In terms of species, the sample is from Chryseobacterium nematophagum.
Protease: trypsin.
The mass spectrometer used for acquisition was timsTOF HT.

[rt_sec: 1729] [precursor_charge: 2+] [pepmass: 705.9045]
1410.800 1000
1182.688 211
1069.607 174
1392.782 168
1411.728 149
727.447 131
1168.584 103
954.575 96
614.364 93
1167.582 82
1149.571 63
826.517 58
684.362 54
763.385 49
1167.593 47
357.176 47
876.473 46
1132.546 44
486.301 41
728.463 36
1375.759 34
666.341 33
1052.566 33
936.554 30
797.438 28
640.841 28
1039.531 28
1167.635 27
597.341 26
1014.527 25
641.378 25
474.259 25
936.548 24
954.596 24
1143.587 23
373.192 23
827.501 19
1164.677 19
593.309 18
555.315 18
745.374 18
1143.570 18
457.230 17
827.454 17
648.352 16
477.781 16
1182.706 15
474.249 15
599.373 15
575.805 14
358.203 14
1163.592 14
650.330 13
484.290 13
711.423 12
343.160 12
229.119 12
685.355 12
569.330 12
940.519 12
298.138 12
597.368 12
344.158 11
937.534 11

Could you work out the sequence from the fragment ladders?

The uncharged mass of the precursor at m/z 705.9045 (2+) is 1409.794 Da.

y ions: C-terminus first, starting mass water plus a proton (19.018):
y? 358.203: +339.185 = an unresolved gap
y? 486.301: +128.098 = K
y? 614.364: +128.063 = Q
y? 727.447: +113.083 = L/I
y? 826.517: +99.070 = V
y? 954.575: +128.058 = Q
y? 1069.607: +115.032 = D
y? 1182.688: +113.081 = L/I
Interval from the last y ion to the full peptide (MH+): 228.11 = tentatively D + L/I, or E + V, order unknown

Reading from the N-terminal end, the b series starts at a proton (1.007):
b2 229.119: +228.112 = tentatively D + L/I, or E + V, or M + P, order unknown
b4 457.230: +228.111 = tentatively D + L/I, or E + V, or M + P, order unknown
b6 684.362: +227.132 = tentatively A + R, or L/I + N, or Q + V, order unknown
b7 797.438: +113.076 = L/I
b? 1167.635: +370.197 = an unresolved gap
Difference between MH+ less water and the last b ion: 225.16 = tentatively K + P, order unknown

From b 1167.635, y 358.203 and the neutral mass: 114.03 = N

Partial sequence: [gap 228.112]LDQVLQKN[gap 225.16]. Each L may be isoleucine.

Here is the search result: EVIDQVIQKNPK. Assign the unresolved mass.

228.112 = EV (calculated 228.111)
225.16 = PK (calculated 225.148)
The peptide's calculated mass is 1409.788 Da.

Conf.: confident, 99%
Fragment ions:
229.119 → b2
343.160 → internal-DQV
357.176 → internal-IDQ
358.203 → y3
457.230 → b4
477.781 → y8(2+)
484.290 → internal-IQKN
486.301 → y4
575.805 → b10-NH3(2+)
597.341 → y5-NH3
614.364 → y5
641.378 → y11(2+)
666.341 → b6-H2O
684.362 → b6
727.447 → y6
797.438 → b7
826.517 → y7
937.534 → y8-NH3
954.575 → y8
1052.566 → y9-NH3
1069.607 → y9
1164.677 → y10-H2O
1167.635 → b10
1182.688 → y10
1410.800 → prec
Another precursor seems to contribute: MIQYLDNIHHK [z=2] - b3 373.192, y6 763.385, y7 876.473, y8 1039.531, y9 1167.593